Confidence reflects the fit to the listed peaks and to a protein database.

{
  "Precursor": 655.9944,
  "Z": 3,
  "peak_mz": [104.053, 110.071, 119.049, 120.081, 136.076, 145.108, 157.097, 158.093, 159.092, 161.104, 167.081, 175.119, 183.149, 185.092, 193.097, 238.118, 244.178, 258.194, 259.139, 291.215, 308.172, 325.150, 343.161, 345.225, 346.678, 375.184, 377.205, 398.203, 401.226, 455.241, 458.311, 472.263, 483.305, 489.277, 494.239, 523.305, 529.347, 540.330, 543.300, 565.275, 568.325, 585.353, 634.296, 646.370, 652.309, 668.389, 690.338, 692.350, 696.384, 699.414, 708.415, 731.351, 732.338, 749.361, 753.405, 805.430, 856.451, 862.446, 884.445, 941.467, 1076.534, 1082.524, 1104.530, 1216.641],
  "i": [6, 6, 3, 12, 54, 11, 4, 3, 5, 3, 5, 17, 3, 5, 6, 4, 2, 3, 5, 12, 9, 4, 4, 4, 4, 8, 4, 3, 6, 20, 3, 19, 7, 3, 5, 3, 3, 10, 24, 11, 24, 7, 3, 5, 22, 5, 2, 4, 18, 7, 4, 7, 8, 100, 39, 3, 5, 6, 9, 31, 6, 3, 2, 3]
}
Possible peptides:
  (+144.10)-YFLQGMGYIPSASMTR	0.99
PTMs: an iTRAQ 4-plex tag on the N-terminus
Molecular formula: C86[13C]3H136N21[15N]O24S2
Calculated monoisotopic mass: 1964.9610 Da
Intensity explained: 74%
Organism: Mus musculus
Observed mass: 1964.961 Da
Stretches of unproven order: S13-T15
Peak identities: 104.053: immonium M; 120.081: immonium F; 136.076: immonium Y; 145.108: whole tag; 157.097: int PS-CO; 158.093: y1-NH3; 167.081: int PS-H2O; 175.119: y1; 185.092: int PS; 259.139: y2-NH3; 308.172: b1; 343.161: int PSAS; 375.184: y7^2; 455.241: b2; 494.239: y4; 540.330: a3; 565.275: y5; 568.325: b3; 634.296: y6-H2O; 652.309: y6; 668.389: a4; 696.384: b4; 731.351: y7-H2O; 732.338: y7-NH3; 749.361: y7; 753.405: b5; 856.451: a6; 862.446: y8; 884.445: b6; 941.467: b7; 1076.534: a8; 1082.524: y10; 1104.530: b8

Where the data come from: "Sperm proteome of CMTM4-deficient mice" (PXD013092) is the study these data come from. The biological source of the sample is Mus musculus. The sample: material: sperm; itraq mix: Cmtm4 knockout and wild type. Proteolysis was carried out with trypsin. The peptides were measured on Q Exactive.